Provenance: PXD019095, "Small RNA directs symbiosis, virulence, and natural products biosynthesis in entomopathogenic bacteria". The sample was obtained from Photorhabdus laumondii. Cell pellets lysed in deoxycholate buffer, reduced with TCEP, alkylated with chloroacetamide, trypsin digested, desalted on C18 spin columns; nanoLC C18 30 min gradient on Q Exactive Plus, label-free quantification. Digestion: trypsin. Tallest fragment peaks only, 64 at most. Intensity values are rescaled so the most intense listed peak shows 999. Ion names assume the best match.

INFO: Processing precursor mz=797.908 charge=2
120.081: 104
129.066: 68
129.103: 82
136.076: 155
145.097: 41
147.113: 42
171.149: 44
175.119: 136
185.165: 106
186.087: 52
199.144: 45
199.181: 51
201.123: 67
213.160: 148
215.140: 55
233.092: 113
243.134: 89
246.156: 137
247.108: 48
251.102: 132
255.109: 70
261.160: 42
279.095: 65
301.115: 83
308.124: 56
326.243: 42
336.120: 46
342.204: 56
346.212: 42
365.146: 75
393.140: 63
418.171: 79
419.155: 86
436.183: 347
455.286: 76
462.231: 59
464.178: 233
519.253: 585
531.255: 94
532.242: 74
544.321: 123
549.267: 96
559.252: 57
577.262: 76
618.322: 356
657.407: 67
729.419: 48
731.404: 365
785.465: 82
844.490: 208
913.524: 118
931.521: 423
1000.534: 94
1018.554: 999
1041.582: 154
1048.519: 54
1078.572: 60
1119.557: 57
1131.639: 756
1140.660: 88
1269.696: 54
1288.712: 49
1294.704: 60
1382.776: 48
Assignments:
175.119: y1
246.156: y2
462.231: y4
519.253: y5
618.322: y6
731.404: y7
844.490: y8
931.521: y9
1018.554: y10
1131.639: y11
1294.704: y12
129.066: b2
186.087: b3
301.115: b4
464.178: b5
577.262: b6
559.252: b6-H2O
436.183: a5
549.267: a6
185.165: int. LV-CO
201.123: int. LS
213.160: int. LV
251.102: int. N[+0.9840]Y-CO
279.095: int. N[+0.9840]Y
326.243: int. LLV
336.120: int. GN[+0.9840]Y
393.140: int. GGN[+0.9840]Y
136.076: immonium Y
Proposed peptide: AGGN[+0.9840]YLSSLLVGSEAR
Match confidence: 0.98
Modified residues: deamidation on N4; Chemical formula: C68H111N19O25; Calculated monoisotopic mass: 1593.7999 Da; Backbone bonds with an ion: 13 of 15; Observed mass: 1593.801 Da; Order not shown by the fragments: A1-G2, S13-E14